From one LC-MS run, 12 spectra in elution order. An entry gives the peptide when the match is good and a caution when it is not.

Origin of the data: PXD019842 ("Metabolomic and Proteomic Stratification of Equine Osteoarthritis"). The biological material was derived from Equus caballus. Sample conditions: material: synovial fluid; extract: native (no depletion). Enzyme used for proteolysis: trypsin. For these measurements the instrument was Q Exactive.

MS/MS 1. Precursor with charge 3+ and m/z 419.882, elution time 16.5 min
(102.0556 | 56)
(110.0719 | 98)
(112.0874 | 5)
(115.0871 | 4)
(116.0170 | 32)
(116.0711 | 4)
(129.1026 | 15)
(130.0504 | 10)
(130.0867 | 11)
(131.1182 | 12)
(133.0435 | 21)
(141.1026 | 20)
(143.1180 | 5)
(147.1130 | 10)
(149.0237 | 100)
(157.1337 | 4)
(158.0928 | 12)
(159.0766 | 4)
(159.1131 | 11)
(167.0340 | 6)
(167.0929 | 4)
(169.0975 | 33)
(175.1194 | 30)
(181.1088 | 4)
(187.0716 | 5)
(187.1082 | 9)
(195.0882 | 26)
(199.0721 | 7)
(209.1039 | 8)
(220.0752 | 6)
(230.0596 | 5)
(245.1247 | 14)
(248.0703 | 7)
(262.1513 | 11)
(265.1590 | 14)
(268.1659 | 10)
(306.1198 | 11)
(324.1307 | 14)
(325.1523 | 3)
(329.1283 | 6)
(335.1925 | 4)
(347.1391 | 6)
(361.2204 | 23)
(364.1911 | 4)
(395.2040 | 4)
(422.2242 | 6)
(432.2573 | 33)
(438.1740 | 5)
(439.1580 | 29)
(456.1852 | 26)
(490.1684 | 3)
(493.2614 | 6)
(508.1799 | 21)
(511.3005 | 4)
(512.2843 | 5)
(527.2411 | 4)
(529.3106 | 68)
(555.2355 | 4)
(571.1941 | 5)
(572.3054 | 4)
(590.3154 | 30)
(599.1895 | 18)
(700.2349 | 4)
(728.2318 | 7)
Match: IC[+57.0215]SVAHPASSTK (0.95)
Matched intensity: 21%
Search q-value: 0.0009
Observed mass: 1256.624 Da
Peptide ends: one end was not made by the enzyme
What each peak is: 110.0719: imm(H) | 590.3154: y6 | 133.0435: imm(C(cam)) | 129.1026: y1-H2O | 130.0867: y1-NH3 | 147.1130: y1 | 493.2614: y5 | 422.2242: y4 | 116.0711: y2-NH3(2+) | 335.1925: y3 | 572.3054: y6-H2O | 364.1911: y7(2+)

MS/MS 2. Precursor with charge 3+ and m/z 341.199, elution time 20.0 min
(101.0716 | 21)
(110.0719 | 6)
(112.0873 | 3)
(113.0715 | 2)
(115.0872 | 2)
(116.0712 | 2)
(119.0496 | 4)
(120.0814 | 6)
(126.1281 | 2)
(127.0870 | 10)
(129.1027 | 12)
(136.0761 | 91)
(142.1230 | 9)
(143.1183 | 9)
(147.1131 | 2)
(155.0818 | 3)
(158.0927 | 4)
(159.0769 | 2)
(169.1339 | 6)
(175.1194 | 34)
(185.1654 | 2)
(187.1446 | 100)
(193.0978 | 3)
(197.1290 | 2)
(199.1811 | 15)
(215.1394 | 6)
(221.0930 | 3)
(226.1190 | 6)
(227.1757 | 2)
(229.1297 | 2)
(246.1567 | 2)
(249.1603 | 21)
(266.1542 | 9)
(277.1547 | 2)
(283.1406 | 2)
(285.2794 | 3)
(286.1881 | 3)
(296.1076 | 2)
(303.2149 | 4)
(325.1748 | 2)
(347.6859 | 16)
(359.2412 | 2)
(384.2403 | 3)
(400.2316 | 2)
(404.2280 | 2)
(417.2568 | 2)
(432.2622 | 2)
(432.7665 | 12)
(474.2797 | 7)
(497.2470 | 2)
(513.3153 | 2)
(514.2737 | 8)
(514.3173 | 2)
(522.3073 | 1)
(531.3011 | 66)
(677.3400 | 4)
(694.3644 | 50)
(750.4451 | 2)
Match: TLIYGGNKR (0.75)
Observed mass: 1020.575 Da
What each peak is: 187.1446: a2 | 136.0761: imm(Y) | 531.3011: y5 | 694.3644: y6 | 175.1194: y1 | 249.1603: int IY-CO | 347.6859: y6(2+) | 199.1811: int LI-CO | 266.1542: y5(2+) | 514.2737: y5-NH3 | 474.2797: y4 | 215.1394: b2 | 158.0927: y1-NH3 | 677.3400: y6-NH3 | 303.2149: y2 | 221.0930: int YG | 112.0873: imm(R-NH3) | 286.1881: y2-NH3 | 193.0978: int YG-CO | 197.1290: b2-H2O | 277.1547: int IY | 417.2568: y3 | 400.2316: y3-NH3 | 404.2280: y7(2+) | 227.1757: int LI | 229.1297: y4-NH3(2+)

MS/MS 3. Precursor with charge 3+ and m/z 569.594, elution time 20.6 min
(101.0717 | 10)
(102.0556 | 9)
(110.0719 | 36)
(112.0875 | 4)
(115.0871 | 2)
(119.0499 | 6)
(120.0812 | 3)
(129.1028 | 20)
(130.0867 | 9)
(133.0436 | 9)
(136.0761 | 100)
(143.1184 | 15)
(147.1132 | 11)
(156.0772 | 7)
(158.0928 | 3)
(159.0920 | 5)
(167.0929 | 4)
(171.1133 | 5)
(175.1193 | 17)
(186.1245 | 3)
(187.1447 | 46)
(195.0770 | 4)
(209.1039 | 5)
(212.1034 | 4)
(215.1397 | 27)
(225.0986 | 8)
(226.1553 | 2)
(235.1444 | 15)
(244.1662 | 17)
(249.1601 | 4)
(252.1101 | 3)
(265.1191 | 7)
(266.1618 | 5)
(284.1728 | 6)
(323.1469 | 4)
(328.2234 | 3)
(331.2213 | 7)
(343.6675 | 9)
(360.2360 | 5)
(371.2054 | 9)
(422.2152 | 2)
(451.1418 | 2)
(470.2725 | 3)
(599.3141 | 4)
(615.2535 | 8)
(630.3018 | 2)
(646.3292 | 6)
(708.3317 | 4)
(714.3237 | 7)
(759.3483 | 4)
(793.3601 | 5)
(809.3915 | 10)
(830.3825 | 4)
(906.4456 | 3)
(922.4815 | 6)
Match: YEAHNVYAC[+57.0215]EVSHK (0.99)
Matched intensity: 48%
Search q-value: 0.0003
Observed mass: 1705.760 Da
Peptide ends: one end was not made by the enzyme
What each peak is: 136.0761: imm(Y) | 110.0719: imm(H) | 129.1028: y1-H2O | 147.1132: y1 | 371.2054: y3 | 133.0436: imm(C(cam)) | 130.0867: y1-NH3 | 102.0556: imm(E) | 615.2535: b5 | 714.3237: b6 | 265.1191: a2 | 284.1728: y2 | 266.1618: y2-H2O | 599.3141: y5 | 759.3483: y6 | 323.1469: int AHN | 830.3825: y7 | 470.2725: y4 | 422.2152: int AHNV

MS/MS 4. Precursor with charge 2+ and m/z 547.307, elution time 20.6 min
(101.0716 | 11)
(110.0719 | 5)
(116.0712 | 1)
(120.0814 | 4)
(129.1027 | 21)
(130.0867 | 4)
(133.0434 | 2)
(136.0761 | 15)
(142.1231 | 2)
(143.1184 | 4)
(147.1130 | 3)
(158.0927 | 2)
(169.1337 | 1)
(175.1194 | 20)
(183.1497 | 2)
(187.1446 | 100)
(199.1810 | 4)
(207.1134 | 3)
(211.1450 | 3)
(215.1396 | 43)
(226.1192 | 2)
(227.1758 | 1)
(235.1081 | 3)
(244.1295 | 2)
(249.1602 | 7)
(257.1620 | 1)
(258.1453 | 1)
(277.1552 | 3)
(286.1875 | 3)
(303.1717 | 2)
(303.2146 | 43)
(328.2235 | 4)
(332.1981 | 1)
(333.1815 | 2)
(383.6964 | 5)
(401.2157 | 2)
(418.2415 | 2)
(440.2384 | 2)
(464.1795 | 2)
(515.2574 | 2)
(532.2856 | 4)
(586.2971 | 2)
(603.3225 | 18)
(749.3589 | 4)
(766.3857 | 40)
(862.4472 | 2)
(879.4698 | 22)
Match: TLIYANN[+0.9840]KR (0.99)
Matched intensity: 83%
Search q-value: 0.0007
Observed mass: 1092.599 Da
What each peak is: 187.1446: a2 | 303.2146: y2 | 215.1396: b2 | 766.3857: y6 | 879.4698: y7 | 175.1194: y1 | 603.3225: y5 | 136.0761: imm(Y) | 249.1602: int IY-CO | 383.6964: y6(2+) | 532.2856: y4 | 199.1810: int LI-CO | 328.2235: b3 | 749.3589: y6-NH3 | 286.1875: y2-NH3 | 277.1552: int IY | 235.1081: int YA | 207.1134: int YA-CO | 158.0927: y1-NH3 | 440.2384: y7(2+) | 464.1795: int YANN[+0.9840] | 586.2971: y5-NH3 | 862.4472: y7-NH3 | 401.2157: y3-NH3 | 244.1295: int N[+0.9840]K | 515.2574: y4-NH3 | 418.2415: y3 | 227.1758: int LI

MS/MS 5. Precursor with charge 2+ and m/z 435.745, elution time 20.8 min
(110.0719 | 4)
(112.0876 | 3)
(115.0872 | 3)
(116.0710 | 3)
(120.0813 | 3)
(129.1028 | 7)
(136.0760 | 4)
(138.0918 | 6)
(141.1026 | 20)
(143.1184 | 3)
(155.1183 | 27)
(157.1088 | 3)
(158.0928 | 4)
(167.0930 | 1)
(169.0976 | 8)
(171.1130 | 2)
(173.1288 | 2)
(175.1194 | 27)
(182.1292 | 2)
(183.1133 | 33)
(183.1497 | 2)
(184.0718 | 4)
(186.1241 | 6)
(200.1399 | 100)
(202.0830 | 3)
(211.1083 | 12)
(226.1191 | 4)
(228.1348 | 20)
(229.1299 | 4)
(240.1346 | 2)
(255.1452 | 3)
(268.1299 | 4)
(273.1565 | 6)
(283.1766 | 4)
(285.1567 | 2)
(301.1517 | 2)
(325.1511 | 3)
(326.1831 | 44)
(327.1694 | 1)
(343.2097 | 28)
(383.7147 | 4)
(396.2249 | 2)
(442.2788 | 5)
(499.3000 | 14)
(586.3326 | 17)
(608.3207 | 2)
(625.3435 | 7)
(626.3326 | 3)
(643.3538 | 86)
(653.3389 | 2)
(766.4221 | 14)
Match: NLGSGVPAR (0.99)
Matched intensity: 74%
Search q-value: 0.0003
Observed mass: 869.475 Da
Peptide ends: one end was not made by the enzyme
What each peak is: 200.1399: a2 | 643.3538: y7 | 326.1831: y3-NH3 | 343.2097: y3 | 175.1194: y1 | 228.1348: b2 | 141.1026: int PA-CO | 586.3326: y6 | 499.3000: y5 | 211.1083: b2-NH3 | 169.0976: int PA | 625.3435: y7-H2O | 442.2788: y4 | 158.0928: y1-NH3 | 229.1299: y2-NH3 | 268.1299: b3-NH3 | 184.0718: int GSG-H2O | 112.0876: imm(R-NH3) | 202.0830: int GSG | 626.3326: y7-NH3 | 157.1088: y1-H2O | 143.1184: int LG-CO | 285.1567: b3 | 171.1130: int LG | 301.1517: int GSGV

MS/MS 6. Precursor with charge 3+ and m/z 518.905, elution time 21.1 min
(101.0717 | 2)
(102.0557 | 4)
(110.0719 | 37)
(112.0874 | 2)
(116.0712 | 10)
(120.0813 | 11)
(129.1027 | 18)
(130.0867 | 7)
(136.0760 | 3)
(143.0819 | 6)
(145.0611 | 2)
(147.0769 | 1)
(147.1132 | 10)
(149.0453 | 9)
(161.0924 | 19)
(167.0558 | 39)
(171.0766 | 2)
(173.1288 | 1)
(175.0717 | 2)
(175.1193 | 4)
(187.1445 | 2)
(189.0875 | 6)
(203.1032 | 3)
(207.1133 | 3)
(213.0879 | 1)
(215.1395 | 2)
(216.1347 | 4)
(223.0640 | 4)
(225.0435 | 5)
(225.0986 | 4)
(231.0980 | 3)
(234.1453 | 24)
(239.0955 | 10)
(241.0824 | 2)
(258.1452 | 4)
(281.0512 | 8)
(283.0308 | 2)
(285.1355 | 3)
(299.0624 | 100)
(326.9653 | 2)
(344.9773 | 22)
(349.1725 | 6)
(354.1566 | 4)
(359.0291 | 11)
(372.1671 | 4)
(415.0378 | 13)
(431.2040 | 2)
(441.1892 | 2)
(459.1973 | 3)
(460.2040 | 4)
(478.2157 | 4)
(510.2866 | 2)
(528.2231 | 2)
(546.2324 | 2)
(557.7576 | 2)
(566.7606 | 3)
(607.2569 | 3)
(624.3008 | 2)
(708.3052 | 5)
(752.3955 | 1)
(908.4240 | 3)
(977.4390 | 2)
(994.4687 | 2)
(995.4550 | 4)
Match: TSSFHSSLTEQ[+0.9840]DSK (0.99)
Matched intensity: 39%
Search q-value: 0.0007
Observed mass: 1553.693 Da
What each peak is: 110.0719: imm(H) | 234.1453: y2 | 161.0924: a2 | 129.1027: y1-H2O | 120.0813: imm(F) | 147.1132: y1 | 130.0867: y1-NH3 | 349.1725: y3 | 189.0875: b2 | 708.3052: y6 | 995.4550: y9 | 216.1347: y2-H2O | 460.2040: y4-H2O | 372.1671: int SFH | 478.2157: y4 | 102.0557: imm(E) | 354.1566: int SFH-H2O | 231.0980: y4-NH3(2+) | 459.1973: int SSFH | 566.7606: y10(2+) | 908.4240: y8 | 607.2569: y5 | 557.7576: y10-H2O(2+) | 977.4390: y9-H2O | 171.0766: b2-H2O

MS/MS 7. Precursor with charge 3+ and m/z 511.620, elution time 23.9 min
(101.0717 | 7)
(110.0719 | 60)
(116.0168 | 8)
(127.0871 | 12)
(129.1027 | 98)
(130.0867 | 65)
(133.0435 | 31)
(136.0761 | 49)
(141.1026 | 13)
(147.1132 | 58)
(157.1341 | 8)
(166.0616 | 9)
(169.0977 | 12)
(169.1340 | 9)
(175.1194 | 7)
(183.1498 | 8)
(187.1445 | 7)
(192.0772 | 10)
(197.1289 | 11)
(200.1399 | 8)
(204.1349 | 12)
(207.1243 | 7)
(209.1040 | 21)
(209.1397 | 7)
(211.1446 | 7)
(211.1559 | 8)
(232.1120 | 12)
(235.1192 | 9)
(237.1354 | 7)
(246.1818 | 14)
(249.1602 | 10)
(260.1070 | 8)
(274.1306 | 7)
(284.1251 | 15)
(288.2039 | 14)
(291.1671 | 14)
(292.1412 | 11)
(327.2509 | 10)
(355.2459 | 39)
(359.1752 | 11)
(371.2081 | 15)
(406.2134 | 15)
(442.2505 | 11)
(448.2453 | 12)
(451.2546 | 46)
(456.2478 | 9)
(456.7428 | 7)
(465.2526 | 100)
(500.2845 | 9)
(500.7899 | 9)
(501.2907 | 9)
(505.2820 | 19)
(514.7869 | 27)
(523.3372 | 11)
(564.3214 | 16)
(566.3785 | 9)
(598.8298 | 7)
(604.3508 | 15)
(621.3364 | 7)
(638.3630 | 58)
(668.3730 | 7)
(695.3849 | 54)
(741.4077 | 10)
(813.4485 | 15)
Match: RVVPADGPHVVC[+57.0215]VK (0.75)
Observed mass: 1531.838 Da
What each peak is: 465.2526: b9(2+) | 129.1027: y1-H2O | 130.0867: y1-NH3 | 110.0719: imm(H) | 638.3630: b6 | 147.1132: y1 | 695.3849: b7 | 355.2459: b3 | 133.0435: imm(C(cam)) | 514.7869: b10(2+) | 505.2820: y4 | 564.3214: b11(2+) | 284.1251: int PAD | 406.2134: y3 | 371.2081: y6(2+) | 604.3508: y5 | 246.1818: y2 | 141.1026: int PA-CO | 448.2453: y8(2+) | 232.1120: int VC[+57.0215]-CO | 169.0977: int PA | 523.3372: b5 | 292.1412: int GPH | 359.1752: int VVC[+57.0215] | 197.1289: int VP | 741.4077: y6 | 327.2509: a3 | 235.1192: int PH | 456.2478: b9-H2O(2+) | 169.1340: int VP-CO | 260.1070: int VC[+57.0215] | 237.1354: int HV | 207.1243: int PH-CO | 621.3364: b6-NH3 | 209.1397: int HV-CO | 456.7428: b9-NH3(2+)

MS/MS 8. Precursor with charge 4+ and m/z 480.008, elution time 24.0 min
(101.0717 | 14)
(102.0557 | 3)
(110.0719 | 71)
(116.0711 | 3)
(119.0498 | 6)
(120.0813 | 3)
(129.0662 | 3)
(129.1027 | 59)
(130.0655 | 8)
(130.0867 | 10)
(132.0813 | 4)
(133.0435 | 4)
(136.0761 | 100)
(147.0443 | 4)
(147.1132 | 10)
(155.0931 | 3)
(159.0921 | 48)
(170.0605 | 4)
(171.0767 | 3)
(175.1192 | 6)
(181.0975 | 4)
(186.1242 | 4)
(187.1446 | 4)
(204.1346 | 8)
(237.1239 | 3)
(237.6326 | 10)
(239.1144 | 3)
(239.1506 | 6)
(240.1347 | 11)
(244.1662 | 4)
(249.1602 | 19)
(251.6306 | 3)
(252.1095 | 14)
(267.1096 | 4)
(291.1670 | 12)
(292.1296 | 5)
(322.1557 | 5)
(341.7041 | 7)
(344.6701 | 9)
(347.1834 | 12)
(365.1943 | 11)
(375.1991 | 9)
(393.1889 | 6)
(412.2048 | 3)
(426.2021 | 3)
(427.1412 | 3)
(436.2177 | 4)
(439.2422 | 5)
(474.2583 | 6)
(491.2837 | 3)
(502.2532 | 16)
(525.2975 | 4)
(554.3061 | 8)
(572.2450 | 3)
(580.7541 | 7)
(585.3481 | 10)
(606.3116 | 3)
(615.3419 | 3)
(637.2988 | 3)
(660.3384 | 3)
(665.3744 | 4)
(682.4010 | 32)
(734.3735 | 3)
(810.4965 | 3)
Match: HNLHWYQQKPGQRPK (0.99)
Matched intensity: 69%
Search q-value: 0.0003
Observed mass: 1916.003 Da
Peptide ends: one end was not made by the enzyme
What each peak is: 136.0761: imm(Y) | 110.0719: imm(H) | 129.1027: y1-H2O | 159.0921: imm(W) | 682.4010: y6 | 502.2532: b4 | 101.0717: imm(Q) | 252.1095: b2 | 347.1834: b3-H2O | 365.1943: b3 | 147.1132: y1 | 130.0867: y1-NH3 | 585.3481: y5 | 344.6701: b5(2+) | 341.7041: y6(2+) | 474.2583: a4 | 292.1296: int YQ | 439.2422: int PGQR | 665.3744: y6-NH3 | 525.2975: y9-NH3(2+) | 244.1662: y2 | 426.2021: b6(2+) | 251.6306: b4(2+) | 810.4965: y7 | 615.3419: y10(2+)

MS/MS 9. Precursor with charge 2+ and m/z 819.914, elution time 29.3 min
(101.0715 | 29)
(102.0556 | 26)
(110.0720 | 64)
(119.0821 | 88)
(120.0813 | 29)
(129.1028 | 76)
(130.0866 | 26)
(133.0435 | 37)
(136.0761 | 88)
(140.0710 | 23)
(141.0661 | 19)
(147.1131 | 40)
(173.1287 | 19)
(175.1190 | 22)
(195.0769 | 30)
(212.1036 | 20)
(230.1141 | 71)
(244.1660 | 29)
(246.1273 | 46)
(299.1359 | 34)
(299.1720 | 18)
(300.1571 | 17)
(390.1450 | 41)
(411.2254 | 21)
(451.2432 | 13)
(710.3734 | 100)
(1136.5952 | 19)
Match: TQC[+57.0215]LANLQPTTTYK (0.90)
Matched intensity: 58%
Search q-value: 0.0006
Observed mass: 1637.813 Da
Peptide ends: one end was not made by the enzyme
What each peak is: 710.3734: y6 | 136.0761: imm(Y) | 129.1028: y1-H2O | 230.1141: b2 | 390.1450: b3 | 147.1131: y1 | 133.0435: imm(C(cam)) | 101.0715: imm(Q) | 130.0866: y1-NH3 | 411.2254: y3 | 212.1036: b2-H2O | 1136.5952: y10 | 299.1720: int LAN | 300.1571: int PTT

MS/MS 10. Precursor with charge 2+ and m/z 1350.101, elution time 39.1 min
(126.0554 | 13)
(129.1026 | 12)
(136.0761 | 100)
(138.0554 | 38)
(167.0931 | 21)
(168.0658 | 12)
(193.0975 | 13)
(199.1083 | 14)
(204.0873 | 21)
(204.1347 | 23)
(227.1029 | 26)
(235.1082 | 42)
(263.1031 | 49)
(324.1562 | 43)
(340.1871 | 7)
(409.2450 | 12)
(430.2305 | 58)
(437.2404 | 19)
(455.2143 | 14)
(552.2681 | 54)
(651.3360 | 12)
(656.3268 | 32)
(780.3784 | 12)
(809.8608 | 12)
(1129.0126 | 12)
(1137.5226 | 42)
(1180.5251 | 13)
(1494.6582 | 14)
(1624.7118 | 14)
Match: DFYPPEIDVEWQSNEH[+57.0215]PEPEGK (0.30) or DFYPPEIDVEWQSNE[+57.0215]HPEPEGK (0.05)
Observed mass: 2698.187 Da
What each peak is for the leading candidate: 136.0761: imm(Y) | 430.2305: y4 | 552.2681: int PPEID | 263.1031: b2 | 324.1562: int PPE | 235.1082: a2 | 1137.5226: y19(2+) | 656.3268: y6 | 227.1029: int PE | 204.1347: y2 | 437.2404: int PPEI | 455.2143: int PEID | 1494.6582: y12 | 199.1083: int PE-CO | 1180.5251: y10 | 1129.0126: y19-NH3(2+) | 651.3360: int PPEIDV | 129.1026: y1-H2O | 340.1871: int PEI

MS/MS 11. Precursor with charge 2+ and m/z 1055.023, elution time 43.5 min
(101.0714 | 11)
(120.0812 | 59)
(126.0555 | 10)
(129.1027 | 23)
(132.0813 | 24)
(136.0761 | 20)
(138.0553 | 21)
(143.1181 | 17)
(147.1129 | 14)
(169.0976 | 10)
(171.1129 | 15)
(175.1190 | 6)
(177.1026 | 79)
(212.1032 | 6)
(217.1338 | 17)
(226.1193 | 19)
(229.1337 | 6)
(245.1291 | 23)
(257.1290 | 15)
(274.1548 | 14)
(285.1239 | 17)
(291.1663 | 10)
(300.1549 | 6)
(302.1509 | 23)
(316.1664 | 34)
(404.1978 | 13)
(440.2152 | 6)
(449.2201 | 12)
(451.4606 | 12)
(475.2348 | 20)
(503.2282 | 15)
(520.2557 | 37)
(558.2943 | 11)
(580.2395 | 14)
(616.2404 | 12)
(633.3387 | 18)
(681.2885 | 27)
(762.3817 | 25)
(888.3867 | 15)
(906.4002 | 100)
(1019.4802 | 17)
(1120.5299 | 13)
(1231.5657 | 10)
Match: [+57.0215]-FPFALEVQTLPQTC[+57.0215]EGSK (0.75)
Observed mass: 2108.031 Da
What each peak is: 906.4002: y8 | 177.1026: a1 | 120.0812: imm(F) | 520.2557: b4 | 316.1664: int PFA | 681.2885: y6 | 762.3817: b6 | 302.1509: b2 | 245.1291: int PF | 129.1027: y1-H2O | 226.1193: int PQ | 633.3387: b5 | 1019.4802: y9 | 217.1338: int PF-CO | 888.3867: y8-H2O | 274.1548: a2 | 147.1129: y1 | 580.2395: y5 | 1120.5299: y10 | 449.2201: b3 | 616.2404: int PQTC[+57.0215]E | 558.2943: int PFALE | 101.0714: imm(Q) | 1231.5657: y11-NH3 | 291.1663: y3

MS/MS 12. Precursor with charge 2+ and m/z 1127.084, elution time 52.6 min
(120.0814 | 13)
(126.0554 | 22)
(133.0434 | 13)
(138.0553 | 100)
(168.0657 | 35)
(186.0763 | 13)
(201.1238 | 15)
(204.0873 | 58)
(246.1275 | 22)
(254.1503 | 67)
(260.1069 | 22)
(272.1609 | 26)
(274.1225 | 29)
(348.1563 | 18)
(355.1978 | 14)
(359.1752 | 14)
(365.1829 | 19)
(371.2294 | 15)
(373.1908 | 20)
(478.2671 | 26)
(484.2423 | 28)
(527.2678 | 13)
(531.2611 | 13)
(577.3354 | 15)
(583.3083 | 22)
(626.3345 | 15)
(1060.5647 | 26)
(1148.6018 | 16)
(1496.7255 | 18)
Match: ATVVC[+57.0215]LISDFSPSGLEVIW[+31.9898]K (0.40)
Observed mass: 2252.153 Da
What each peak is: 254.1503: b3-H2O | 484.2423: int PSGLE | 1060.5647: y9 | 478.2671: y3 | 272.1609: b3 | 583.3083: int PSGLEV | 373.1908: int VC[+57.0215]L | 365.1829: y2 | 1496.7255: y13 | 348.1563: y2-NH3 | 577.3354: y4 | 626.3345: b6-H2O | 371.2294: b4 | 355.1978: int PSGL | 359.1752: int VVC[+57.0215] | 120.0814: imm(F) | 133.0434: imm(C(cam)) | 531.2611: b5